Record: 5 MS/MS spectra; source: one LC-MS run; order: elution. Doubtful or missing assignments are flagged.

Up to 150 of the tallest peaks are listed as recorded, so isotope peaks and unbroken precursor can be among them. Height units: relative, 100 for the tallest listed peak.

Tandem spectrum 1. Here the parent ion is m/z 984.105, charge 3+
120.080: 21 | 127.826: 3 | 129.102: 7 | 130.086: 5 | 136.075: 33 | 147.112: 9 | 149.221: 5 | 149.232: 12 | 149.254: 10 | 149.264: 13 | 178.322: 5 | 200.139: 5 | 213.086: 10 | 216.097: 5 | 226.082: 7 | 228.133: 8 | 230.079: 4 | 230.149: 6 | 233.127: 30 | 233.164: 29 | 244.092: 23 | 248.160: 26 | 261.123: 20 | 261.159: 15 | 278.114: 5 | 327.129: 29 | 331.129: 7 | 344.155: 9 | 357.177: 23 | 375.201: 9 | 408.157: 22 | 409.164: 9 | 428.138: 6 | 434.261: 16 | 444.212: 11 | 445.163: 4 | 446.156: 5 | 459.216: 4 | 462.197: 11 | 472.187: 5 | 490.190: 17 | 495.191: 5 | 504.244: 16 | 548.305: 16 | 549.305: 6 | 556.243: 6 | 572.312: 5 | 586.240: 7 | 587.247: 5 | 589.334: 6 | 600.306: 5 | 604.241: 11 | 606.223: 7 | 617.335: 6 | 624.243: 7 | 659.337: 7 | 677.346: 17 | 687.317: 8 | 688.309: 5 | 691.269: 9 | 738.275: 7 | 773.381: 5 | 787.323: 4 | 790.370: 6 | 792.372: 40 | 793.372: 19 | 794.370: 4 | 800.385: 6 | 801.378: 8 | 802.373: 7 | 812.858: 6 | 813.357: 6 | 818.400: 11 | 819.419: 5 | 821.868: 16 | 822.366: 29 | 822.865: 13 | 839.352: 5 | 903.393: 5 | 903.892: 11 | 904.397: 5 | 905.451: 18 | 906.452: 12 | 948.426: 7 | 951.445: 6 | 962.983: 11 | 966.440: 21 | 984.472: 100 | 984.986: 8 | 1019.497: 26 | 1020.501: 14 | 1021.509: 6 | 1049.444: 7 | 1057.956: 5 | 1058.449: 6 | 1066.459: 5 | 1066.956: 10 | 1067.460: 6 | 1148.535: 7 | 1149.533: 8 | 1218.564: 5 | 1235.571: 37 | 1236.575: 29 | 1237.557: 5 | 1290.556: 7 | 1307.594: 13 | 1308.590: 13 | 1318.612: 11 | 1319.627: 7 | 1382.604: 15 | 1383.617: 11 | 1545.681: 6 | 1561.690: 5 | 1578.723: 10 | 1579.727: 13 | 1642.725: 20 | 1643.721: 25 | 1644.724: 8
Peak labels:
ion	m/z
y1 +K	147.112
y2 +T	248.160
y4 +SV	434.261
y5 +N	548.305
y6 +E	677.346
y7 +D	792.372
y8 +I	905.451
y9 +N	1019.497
y10 +E	1148.535
y11 +S	1235.571
y12 +M(+15.99)	1382.604
y13 +Y	1545.681
y14 +P	1642.725
y14(2+)	821.868
y15(2+) +Y	903.393
y18(2+) +PDN	1066.459
b2 +FL	261.159
b3 +N	375.201
b4 +E	504.244
b5 +L	617.335
b7 +SN	818.400
b11	1307.594
y1-H2O	129.102
y1-NH3	130.086
y2-H2O	230.149
y6-H2O	659.337
y11-NH3	1218.564
y12-CH4SO	1318.612
y14-CH4SO	1578.723
y14-H2O(2+)	812.858
y18-NH3(2+)	1057.956
b5-NH3	600.306
b7-H2O	800.385
b7-NH3	801.378
b11-NH3	1290.556
a2	233.164
a5	589.334
LN-CO internal	200.139
PD internal	213.086
NE-CO internal	216.097
NE-H2O internal	226.082
LN internal	228.133
DN internal	230.079
YP-CO internal	233.127
NE internal	244.092
YP internal	261.123
NY internal	278.114
NPD internal	327.129
LNE internal	357.177
PYM(+15.99) internal	408.157
PDNY internal	490.190
PYM(+15.99)S internal	495.191
PDNYP internal	587.247
PYM(+15.99)SEN internal	738.275
immonium F	120.080
immonium Y	136.075
PYM(+15.99) internal 13C	409.164
y5 13C	549.305
y7 13C	793.372
y7 13C2	794.370
y14-H2O(2+) 13C	813.357
y14(2+) 13C	822.366
y14(2+) 13C2	822.865
y15(2+) 13C	903.892
y15(2+) 13C2	904.397
y8 13C	906.452
y9 13C	1020.501
y9 13C2	1021.509
y18-NH3(2+) 13C	1058.449
y18(2+) 13C	1066.956
y18(2+) 13C2	1067.460
y10 13C	1149.533
y11 13C	1236.575
b11 13C	1308.590
y12 13C	1383.617
y14-CH4SO 13C	1579.727
y14 13C	1643.721
y14 13C2	1644.724
Peptide candidates:
- FLNELSNPDNYPYM(+15.99)SENIDENSVTK as its M+1 isotope [0.99]
Modifications: oxidation on M14 | Formula: C127H189N31O48S | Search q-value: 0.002 | Residues the ladder does not order: F1-L2, S6-N7, P8-N10, S22-V23

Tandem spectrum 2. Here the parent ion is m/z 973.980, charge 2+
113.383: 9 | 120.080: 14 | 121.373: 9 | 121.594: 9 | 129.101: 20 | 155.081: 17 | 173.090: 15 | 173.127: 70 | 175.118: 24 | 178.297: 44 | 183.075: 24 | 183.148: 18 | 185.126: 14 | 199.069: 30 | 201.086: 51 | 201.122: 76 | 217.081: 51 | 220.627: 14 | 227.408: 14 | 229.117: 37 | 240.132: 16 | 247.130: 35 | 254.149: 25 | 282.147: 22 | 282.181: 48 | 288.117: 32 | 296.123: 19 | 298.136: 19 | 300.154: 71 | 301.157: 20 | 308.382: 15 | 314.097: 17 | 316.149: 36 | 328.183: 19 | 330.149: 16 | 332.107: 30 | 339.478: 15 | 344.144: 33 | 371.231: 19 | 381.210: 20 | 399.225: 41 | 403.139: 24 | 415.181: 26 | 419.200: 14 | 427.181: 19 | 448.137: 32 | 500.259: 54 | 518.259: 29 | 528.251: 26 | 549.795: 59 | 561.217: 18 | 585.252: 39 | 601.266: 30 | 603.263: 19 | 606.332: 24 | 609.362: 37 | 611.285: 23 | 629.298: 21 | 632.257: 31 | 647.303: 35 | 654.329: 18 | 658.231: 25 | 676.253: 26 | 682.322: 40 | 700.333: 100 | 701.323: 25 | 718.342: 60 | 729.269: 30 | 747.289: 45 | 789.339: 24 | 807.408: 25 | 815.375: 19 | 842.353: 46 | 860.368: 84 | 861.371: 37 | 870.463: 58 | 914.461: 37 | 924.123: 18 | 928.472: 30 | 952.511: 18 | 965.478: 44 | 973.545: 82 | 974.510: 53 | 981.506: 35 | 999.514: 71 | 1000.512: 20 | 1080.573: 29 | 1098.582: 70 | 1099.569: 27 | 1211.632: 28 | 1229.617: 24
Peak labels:
ion	m/z
y2 +LD	247.130
y12	1229.617
b2 +EA	201.086
b3 +V	300.154
b4 +V	399.225
b6 +M(+15.99)T	647.303
b7 +A	718.342
b9 +PI	928.472
b10 +A	999.514
b11 +V	1098.582
y2-H2O	229.117
y3-H2O	316.149
y6-H2O	603.263
b2-H2O	183.075
b3-H2O	282.147
b4-H2O	381.210
b5-H2O	528.251
b6-H2O	629.298
b7-H2O	700.333
b10-H2O	981.506
b11-H2O	1080.573
a2	173.090
a4	371.231
parent-NH3(2+)	965.478
API internal	282.181
SEA internal	288.117
DSE-H2O internal	314.097
VLD internal	328.183
DSE internal	332.107
PIAVLD internal	609.362
b3 13C	301.157
b10 13C	1000.512
Peptide candidates:
- EAVVM(+15.99)TAPIAVLDSEASLD [0.99]
Modifications: oxidation on M5 | Formula: C83H139N19O32S | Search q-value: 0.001 | Termini: one end was not made by the enzyme | Residues the ladder does not order: E1-A2, M5-T6, P8-I9, L12-S17, L18-D19

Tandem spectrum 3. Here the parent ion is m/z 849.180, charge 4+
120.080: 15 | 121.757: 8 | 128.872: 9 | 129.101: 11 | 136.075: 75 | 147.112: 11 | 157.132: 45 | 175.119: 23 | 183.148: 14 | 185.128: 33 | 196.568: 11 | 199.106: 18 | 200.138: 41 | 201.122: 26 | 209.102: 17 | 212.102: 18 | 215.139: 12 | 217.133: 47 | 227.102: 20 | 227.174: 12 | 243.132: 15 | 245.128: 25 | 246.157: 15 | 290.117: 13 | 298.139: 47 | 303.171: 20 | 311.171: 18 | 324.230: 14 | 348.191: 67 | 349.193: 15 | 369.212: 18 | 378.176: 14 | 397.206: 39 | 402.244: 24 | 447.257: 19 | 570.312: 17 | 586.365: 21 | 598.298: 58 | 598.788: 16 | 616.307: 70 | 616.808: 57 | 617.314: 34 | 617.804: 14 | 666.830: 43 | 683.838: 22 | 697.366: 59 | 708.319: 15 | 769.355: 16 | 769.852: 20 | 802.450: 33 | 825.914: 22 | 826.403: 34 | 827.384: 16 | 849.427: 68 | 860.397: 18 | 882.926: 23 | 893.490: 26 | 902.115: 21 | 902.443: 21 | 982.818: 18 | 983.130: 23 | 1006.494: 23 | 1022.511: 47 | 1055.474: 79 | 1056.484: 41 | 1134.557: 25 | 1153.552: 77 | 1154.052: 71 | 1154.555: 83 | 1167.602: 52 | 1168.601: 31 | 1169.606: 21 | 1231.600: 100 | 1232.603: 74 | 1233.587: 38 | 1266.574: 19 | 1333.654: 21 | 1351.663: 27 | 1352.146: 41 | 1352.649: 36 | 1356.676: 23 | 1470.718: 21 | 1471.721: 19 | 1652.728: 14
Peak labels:
ion	m/z
y1 +R	175.119
y2 +A	246.157
y4 +GV	402.244
y6 +AL	586.365
y8 +TD	802.450
y10 +GM(+15.99)	1006.494
y11 +Q	1134.557
y12 +P	1231.600
y12(2+)	616.307
y13(2+) +T	666.830
b2 +HA	209.102
b5 +FEL	598.298
b6 +V	697.366
b7 +E	826.403
b9 +ND	1055.474
b11 +PN	1266.574
b14(2+) +VDG	769.355
y12-CH4SO	1167.602
b19-NH3(2+)	1022.511
PNV internal	311.171
immonium F	120.080
y12(2+) 13C	616.808
y12(2+) 13C2	617.314
b14(2+) 13C	769.852
b9 13C	1056.484
y12-CH4SO 13C	1168.601
y12-CH4SO 13C2	1169.606
y12 13C	1232.603
Peptide candidates:
- HAFELVENDPNVDGLLAILTPQGM(+15.99)TDALGVAR as its M+1 isotope [0.98]
Modifications: oxidation on M24 | Formula: C148H238N40O49S | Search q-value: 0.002 | Residues the ladder does not order: H1-A2, F3-L5, N8-D9, P10-N11, V12-G14, L15-L19, G23-M24, T25-D26, A27-L28, G29-V30

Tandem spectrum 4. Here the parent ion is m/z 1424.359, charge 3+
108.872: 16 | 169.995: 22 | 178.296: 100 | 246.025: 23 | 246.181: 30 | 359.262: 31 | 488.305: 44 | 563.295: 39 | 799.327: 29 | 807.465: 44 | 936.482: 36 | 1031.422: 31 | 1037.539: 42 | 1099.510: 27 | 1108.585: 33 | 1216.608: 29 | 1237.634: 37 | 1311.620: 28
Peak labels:
ion	m/z
y2 +VK	246.181
y3 +I	359.262
y4 +E	488.305
y7 +GYV	807.465
y9 +TE	1037.539
y10 +A	1108.585
y11 +E	1237.634
Peptide candidates:
- FLGEGSYTYIVSGLVSQEDISELESSLEEATEGYVEIVK as its M+1 isotope [0.60]

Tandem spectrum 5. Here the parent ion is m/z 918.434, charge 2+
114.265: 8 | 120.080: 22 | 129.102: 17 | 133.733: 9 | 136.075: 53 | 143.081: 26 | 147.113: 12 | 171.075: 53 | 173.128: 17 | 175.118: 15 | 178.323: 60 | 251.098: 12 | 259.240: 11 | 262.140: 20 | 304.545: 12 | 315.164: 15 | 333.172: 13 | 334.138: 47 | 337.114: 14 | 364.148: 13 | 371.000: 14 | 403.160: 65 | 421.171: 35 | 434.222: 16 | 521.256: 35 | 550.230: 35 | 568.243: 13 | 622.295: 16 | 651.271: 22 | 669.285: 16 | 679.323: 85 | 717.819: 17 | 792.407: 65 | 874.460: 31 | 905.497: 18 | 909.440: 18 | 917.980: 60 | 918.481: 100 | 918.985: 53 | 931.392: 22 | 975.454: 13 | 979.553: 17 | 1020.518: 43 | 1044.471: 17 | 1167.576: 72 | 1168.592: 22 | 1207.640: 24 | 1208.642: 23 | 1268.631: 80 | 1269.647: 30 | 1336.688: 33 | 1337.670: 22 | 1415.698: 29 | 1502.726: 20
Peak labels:
ion	m/z
y1 +K	147.113
y2 +D	262.140
y3 +A	333.172
y4 +T	434.222
y5 +S	521.256
y6 +T	622.295
y7 +G	679.323
y8 +I	792.407
y9 +I	905.497
y10 +D	1020.518
y11 +F	1167.576
y12 +T	1268.631
y13 +F	1415.698
y14 +S	1502.726
b2 +(+26.02)-SG	171.075
b3 +Y	334.138
b4 +S	421.171
b5 +F	568.243
b6 +T	669.285
b8 +FD	931.392
b9 +I	1044.471
y1-H2O	129.102
y3-H2O	315.164
b4-H2O	403.160
b5-H2O	550.230
b6-H2O	651.271
a2	143.081
parent-H2O(2+)	909.440
TFD internal	364.148
immonium F	120.080
immonium Y	136.075
Peptide candidates:
- (+26.02)-SGYSFTFDIIGTSTADK [0.85]
Modifications: an acetaldehyde adduct on the N-terminus | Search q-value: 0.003 | Residues the ladder does not order: S1-G2

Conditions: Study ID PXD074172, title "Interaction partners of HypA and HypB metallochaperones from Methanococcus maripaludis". The analysed material came from Methanococcus maripaludis. Sample details: material: Strep-Tactin affinity-purified protein complexes. Peptides were produced with trypsin as the protease. The instrument was Orbitrap Fusion Lumos.